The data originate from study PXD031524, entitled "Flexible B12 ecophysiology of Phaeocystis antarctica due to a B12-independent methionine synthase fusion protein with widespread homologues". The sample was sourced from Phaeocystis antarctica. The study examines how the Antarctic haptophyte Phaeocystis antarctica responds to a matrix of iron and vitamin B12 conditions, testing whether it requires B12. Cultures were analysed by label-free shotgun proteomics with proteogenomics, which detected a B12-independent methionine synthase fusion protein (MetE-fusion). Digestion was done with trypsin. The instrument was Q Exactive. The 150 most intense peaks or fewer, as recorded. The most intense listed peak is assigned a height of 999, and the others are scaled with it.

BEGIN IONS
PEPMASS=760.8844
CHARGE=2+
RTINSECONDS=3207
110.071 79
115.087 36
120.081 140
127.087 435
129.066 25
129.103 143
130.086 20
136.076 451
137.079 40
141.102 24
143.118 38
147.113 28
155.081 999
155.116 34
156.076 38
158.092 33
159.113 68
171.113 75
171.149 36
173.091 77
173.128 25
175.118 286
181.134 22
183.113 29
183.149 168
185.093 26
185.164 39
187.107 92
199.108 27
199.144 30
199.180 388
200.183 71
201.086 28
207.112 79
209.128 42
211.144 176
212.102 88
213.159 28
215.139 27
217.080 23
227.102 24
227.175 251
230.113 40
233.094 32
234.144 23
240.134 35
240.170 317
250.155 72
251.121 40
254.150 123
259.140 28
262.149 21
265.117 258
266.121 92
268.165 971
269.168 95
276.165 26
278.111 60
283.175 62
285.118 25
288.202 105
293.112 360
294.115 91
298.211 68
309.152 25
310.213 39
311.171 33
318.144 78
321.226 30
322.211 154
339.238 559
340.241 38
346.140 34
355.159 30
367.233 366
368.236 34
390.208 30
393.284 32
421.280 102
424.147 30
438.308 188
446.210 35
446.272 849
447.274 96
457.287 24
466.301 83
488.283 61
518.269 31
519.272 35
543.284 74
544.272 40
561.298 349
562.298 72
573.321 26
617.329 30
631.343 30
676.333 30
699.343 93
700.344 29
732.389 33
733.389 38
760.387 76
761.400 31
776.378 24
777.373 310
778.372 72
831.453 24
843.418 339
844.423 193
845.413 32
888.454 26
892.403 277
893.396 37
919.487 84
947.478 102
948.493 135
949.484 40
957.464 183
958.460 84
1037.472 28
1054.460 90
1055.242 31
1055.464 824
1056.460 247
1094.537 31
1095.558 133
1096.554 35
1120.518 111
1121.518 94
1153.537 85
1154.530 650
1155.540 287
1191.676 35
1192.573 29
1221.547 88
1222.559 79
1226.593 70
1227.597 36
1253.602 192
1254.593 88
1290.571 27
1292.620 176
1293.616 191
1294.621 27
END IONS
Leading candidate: GPLVVYDTDN(deam)GITR
P(correct): 99%
Not ruled out: nothing close
Precursor mass error: +1.6 ppm
Matched intensity: 58%
Organism: Phaeocystis antarctica
Observed mass: 1519.754 Da
Residues the ladder does not order: G1-P2, T8-D9, G11-I12
Fragment annotation: y1 175.118; y2 276.165; y4 446.272; y5 561.298; y7 777.373; y8 892.403; y9 1055.464; y10 1154.530; y11 1253.602; b2 155.081; b3 268.165; b4 367.233; b5 466.301; y1-NH3 158.092; y2-NH3 259.140; y5-H2O 543.284; y5-NH3 544.272; b3-H2O 250.155; a2 127.087; a3 240.170; a4 339.238; a5 438.308; GI-CO internal 143.118; GI internal 171.113; VV-CO internal 171.149; PL-CO internal 183.149; LV-CO internal 185.164; VV internal 199.144; PL internal 211.144; LV internal 213.159; IT internal 215.139; DT internal 217.080; PLV internal 310.213; imm Y 136.076; imm Y isotope 137.079; b3 isotope 269.168; a4 isotope 340.241; b4 isotope 368.236; y4 isotope 447.274; y5 isotope 562.298; y7 isotope 778.372; y9 isotope 1056.460; y10 isotope 1155.540